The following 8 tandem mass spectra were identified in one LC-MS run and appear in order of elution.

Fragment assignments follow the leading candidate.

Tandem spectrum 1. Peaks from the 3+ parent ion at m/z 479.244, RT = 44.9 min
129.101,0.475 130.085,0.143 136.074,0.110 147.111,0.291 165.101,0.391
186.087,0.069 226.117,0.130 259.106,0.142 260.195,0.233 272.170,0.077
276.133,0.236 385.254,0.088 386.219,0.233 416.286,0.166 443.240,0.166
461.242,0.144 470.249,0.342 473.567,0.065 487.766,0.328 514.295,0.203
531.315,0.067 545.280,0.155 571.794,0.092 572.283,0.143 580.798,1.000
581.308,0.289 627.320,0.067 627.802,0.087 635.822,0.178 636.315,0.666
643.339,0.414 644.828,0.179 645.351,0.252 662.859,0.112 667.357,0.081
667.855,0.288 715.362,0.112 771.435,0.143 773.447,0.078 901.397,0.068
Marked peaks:
- y1 +K, 147.111
- y2 +L, 260.195
- y4 +GV, 416.286
- y5 +D, 531.315
- y6 +N, 645.351
- y7 +K, 773.447
- y9^2 +SN, 487.766
- y10^2 +D, 545.280
- y11^2 +A, 580.798
- y12^2 +Q, 644.828
- b2 +FQ, 276.133
- y1-18, 129.101
- y1-17, 130.085
- y5-17, 514.295
- y11-18^2, 571.794
- y11-17^2, 572.283
- y12-18^2, 635.822
- b2-17, 259.106
- b12-18^2, 636.315
- prec-17^3, 473.567
Putative peptide: FQADSNKNDGVLK (0.99)
Modifications: none | Calculated mass: 1434.7103 Da | Bonds covered: 10 of 12 | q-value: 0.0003

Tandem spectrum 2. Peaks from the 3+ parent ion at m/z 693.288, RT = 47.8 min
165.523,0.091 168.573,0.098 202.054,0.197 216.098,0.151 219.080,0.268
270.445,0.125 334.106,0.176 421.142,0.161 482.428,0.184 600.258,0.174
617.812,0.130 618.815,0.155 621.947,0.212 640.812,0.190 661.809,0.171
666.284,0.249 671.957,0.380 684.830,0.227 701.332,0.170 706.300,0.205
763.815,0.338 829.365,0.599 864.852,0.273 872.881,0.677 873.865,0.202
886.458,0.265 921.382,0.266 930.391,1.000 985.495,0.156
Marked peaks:
- y5, 600.258
- y11^2, 666.284
- y14^2 +PTQ, 829.365
- y15^2 +S, 872.881
- y16^2 +D, 930.391
- b2 +AM[+15.9949], 219.080
- b3 +D, 334.106
- b4 +S, 421.142
- y16-18^2, 921.382
- prec-64^3, 671.957
Putative peptide: AM[+15.9949]DSPTQEKEDETHESDL (0.90)
Modifications: oxidation on M2 | Calculated mass: 2076.8430 Da | Bonds covered: 5 of 17 | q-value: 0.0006

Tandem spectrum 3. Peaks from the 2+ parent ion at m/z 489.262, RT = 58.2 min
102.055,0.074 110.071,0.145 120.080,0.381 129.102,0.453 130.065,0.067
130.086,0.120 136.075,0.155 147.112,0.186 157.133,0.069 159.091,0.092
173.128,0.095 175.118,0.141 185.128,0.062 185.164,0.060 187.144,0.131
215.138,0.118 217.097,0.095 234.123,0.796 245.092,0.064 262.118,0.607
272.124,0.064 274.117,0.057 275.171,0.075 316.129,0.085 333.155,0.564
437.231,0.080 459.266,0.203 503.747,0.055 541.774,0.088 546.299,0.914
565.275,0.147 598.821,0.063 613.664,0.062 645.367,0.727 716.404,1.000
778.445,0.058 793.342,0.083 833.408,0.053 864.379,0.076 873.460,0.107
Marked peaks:
- y1 +R, 175.118
- y5, 459.266
- y6 +S, 546.299
- y7 +V, 645.367
- y8 +A, 716.404
- b2 +NF, 262.118
- b3 +A, 333.155
- b2-17, 245.092
- b3-17, 316.129
- a2, 234.123
- imm F, 120.080
Putative peptide: NFAVSGGVAR (0.99)
Modifications: none | Calculated mass: 976.5090 Da | Bonds covered: 5 of 9 | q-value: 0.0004

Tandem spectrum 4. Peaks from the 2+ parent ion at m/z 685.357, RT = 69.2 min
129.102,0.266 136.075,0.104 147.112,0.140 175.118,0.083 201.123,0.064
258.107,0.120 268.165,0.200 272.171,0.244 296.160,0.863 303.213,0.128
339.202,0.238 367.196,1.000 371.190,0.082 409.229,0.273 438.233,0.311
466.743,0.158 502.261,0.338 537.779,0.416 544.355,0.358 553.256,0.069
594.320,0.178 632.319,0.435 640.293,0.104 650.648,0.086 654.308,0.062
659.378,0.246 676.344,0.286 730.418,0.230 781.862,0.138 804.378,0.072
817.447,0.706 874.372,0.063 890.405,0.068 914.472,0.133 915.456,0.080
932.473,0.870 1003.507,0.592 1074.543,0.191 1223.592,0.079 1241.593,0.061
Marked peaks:
- y1 +K, 147.112
- y2 +R, 303.213
- y4 +QL, 544.355
- y5 +D, 659.378
- y6 +A, 730.418
- y7 +S, 817.447
- y7^2, 409.229
- y8 +D, 932.473
- y8^2, 466.743
- y9 +A, 1003.507
- y9^2, 502.261
- y10 +A, 1074.543
- y10^2, 537.779
- y11^2 +L, 594.320
- b3 +[-17.0265]-QAL, 296.160
- b4 +A, 367.196
- b5 +A, 438.233
- b6 +D, 553.256
- b7 +S, 640.293
- b12, 1223.592
- y1-18, 129.102
- y8-18, 914.472
- y8-17, 915.456
- a3, 268.165
- a4, 339.202
- prec-18^2, 676.344
- internal AAD, 258.107
- internal LAAD, 371.190
Putative peptide: [-17.0265]-QALAADSADQLRK (0.99)
Modifications: cyclisation to pyroglutamate on the N-terminus | Calculated mass: 1368.6997 Da | Bonds covered: 10 of 12 | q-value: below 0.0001

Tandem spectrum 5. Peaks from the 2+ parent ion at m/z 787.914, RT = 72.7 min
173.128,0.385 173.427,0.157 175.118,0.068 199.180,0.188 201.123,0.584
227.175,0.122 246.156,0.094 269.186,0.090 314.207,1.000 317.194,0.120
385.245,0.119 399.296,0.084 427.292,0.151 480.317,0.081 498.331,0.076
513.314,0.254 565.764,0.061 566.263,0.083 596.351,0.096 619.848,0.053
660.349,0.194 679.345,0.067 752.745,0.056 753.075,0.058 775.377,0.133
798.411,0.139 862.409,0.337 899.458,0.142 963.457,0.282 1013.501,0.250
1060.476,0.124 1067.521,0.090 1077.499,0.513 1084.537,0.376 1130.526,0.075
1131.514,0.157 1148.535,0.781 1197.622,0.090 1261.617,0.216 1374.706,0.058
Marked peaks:
- y1 +R, 175.118
- y2 +A, 246.156
- y3 +A, 317.194
- y5 +PV, 513.314
- y6 +M[+15.9949], 660.349
- y7 +D, 775.377
- y8 +S, 862.409
- y9 +T, 963.457
- y10 +N, 1077.499
- y11 +A, 1148.535
- y12 +I, 1261.617
- y13 +L, 1374.706
- b2 +TV, 201.123
- b3 +L, 314.207
- b4 +I, 427.292
- b5 +A, 498.331
- y6-64, 596.351
- y8-64, 798.411
- y9-64, 899.458
- y10-64, 1013.501
- y10-17, 1060.476
- y11-64, 1084.537
- y11-18, 1130.526
- y11-17, 1131.514
- y11-18^2, 565.764
- y11-17^2, 566.263
- y12-64, 1197.622
- y13-17^2, 679.345
- b5-18, 480.317
- a2, 173.128
- a4, 399.296
- internal LI-28, 199.180
- internal LI, 227.175
Putative peptide: TVLIANTSDM[+15.9949]PVAAR (0.99)
Modifications: oxidation on M10 | Calculated mass: 1573.8134 Da | Bonds covered: 12 of 14 | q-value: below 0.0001

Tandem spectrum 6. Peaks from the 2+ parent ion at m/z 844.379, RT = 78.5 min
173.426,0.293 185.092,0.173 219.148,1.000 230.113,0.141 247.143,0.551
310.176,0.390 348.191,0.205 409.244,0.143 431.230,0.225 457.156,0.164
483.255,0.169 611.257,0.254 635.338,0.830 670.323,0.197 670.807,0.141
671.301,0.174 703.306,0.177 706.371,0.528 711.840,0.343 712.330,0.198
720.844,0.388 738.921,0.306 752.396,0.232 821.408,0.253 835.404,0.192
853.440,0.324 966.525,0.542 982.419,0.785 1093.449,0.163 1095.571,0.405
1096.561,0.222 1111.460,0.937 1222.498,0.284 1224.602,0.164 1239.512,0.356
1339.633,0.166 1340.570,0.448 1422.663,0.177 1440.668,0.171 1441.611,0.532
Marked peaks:
- y2 +YK, 310.176
- y3 +V, 409.244
- y5 +PE, 635.338
- y6 +A, 706.371
- y7 +D, 821.408
- y8 +C[+58.0055], 982.419
- y9 +E, 1111.460
- y10 +Q, 1239.512
- y11 +T, 1340.570
- y12 +T, 1441.611
- b2 +FV, 247.143
- b3 +T, 348.191
- y9-18, 1093.449
- y10-17, 1222.498
- y10-18^2, 611.257
- b4-18, 431.230
- a2, 219.148
- internal TQ, 230.113
Putative peptide: FVTTQEC[+58.0055]DAPEVYK (0.90)
Looks chimeric with: KPQEPTATIEEDTLD [z=2] - b4 483.255, b7 752.396, b8 853.440, b9 966.525, b10 1095.571, b11 1224.602, b12 1339.633

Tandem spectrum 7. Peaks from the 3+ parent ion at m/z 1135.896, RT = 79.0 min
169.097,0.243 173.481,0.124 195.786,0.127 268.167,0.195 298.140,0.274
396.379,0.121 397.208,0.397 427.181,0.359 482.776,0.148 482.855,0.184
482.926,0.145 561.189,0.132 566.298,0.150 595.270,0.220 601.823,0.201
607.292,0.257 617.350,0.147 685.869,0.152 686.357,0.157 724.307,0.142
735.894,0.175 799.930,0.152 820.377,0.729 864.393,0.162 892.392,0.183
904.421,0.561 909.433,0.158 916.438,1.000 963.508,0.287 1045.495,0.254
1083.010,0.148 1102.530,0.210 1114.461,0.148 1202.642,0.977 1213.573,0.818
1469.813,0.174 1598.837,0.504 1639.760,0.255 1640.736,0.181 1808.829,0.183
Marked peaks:
- y9, 916.438
- y10 +E, 1045.495
- y12 +PA, 1213.573
- y12^2, 607.292
- y16, 1639.760
- y16^2, 820.377
- y18^2 +PA, 904.421
- y22^2, 1102.530
- b9, 963.508
- b11^2 +PA, 566.298
- b12 +A, 1202.642
- b12^2, 601.823
- b14^2 +PA, 685.869
- b15 +V, 1469.813
- b16 +E, 1598.837
- b16^2, 799.930
- y7-18, 686.357
- internal PA, 169.097
- internal PAV, 268.167
- internal EPA, 298.140
- internal PAVE, 397.208
- internal PAEE, 427.181
- internal PAPAEE, 595.270
Putative peptide: KPLPEETPAPAAPAVEPAPAEEPAEPDQTAGAEK (0.90)
Modifications: none | Calculated mass: 3404.6624 Da | Bonds covered: 10 of 33 | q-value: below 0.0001

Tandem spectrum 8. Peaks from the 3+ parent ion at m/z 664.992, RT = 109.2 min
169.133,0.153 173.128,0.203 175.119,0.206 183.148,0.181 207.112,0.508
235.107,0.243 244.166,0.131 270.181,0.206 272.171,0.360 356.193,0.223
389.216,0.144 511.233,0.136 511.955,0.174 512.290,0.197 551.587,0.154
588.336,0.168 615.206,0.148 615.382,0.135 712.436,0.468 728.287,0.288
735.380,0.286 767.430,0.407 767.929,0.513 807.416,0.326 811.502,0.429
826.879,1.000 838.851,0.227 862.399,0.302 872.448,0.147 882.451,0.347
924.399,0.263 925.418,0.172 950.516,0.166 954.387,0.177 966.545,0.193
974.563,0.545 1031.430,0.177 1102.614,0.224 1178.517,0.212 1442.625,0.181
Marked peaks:
- y8, 1031.430
- y9 +F, 1178.517
- y11 +TY, 1442.625
- y13^2 +PI, 826.879
- y14^2 +A, 862.399
- b3 +VGI, 270.181
Putative peptide: VGIAPITYFDTTDYKC[+58.0055]K (0.90)

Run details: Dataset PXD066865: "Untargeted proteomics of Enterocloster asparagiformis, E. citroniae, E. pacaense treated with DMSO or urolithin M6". Experimental condition: material: cell lysate; treatment: vehicle (DMSO); time: 4 h. The digestion used trypsin. MS/MS acquired on Orbitrap Fusion.